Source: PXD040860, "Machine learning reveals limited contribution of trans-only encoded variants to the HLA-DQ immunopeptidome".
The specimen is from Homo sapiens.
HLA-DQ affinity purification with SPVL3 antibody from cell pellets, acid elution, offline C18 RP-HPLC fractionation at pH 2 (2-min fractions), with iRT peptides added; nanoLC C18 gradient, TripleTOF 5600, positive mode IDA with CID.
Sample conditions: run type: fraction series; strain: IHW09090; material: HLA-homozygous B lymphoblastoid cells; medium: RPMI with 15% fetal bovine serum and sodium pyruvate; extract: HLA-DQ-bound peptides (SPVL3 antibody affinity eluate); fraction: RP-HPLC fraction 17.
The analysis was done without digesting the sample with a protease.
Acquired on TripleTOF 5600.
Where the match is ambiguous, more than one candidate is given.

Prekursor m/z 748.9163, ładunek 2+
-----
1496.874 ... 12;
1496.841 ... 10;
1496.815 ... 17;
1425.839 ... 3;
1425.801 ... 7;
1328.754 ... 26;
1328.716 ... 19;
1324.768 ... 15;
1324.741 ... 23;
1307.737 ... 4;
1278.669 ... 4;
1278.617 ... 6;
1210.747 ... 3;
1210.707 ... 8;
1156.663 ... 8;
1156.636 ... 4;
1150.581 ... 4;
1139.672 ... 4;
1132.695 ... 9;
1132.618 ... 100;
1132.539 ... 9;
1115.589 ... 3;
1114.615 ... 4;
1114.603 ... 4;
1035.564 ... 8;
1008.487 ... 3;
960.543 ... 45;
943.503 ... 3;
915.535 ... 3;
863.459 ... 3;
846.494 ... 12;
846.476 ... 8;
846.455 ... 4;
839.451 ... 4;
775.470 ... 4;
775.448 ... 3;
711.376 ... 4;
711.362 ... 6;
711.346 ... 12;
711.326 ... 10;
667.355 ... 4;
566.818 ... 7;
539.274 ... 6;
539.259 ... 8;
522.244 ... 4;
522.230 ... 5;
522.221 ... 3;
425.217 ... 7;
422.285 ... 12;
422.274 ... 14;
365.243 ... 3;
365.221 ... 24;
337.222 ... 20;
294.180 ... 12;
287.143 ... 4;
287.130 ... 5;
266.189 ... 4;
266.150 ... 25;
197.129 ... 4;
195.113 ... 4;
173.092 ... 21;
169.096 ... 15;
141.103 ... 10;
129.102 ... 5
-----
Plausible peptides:
* APPVPPVKPGAGAANPG (prob. 0.99)
Modifications: none
Elemental formula: C68H109N19O19
Precursor mass error: +2.2 ppm
Bonds covered: 10 of 16
Protein match: Disintegrin and metalloproteinase domain-containing protein 8 (ADAM8, P78325)
Taxon: Homo sapiens
Neutral mass: 1495.818 Da
Assignments: 173.092 = y2 | 287.130 = y3 | 711.346 = y9 | 839.451 = y10 | 1035.564 = y12 | 1132.618 = y13 | 566.818 = y13++ | 1328.716 = y15 | 1425.801 = y16 | 169.096 = b2 | 266.150 = b3 | 365.221 = b4 | 1139.672 = b13 | 1210.707 = b14 | 1324.741 = b15 | 1115.589 = y13-NH3 | 1307.737 = b15-NH3 | 141.103 = a2 | 195.113 = int. PP | 197.129 = int. PV | 425.217 = int. PGAGAA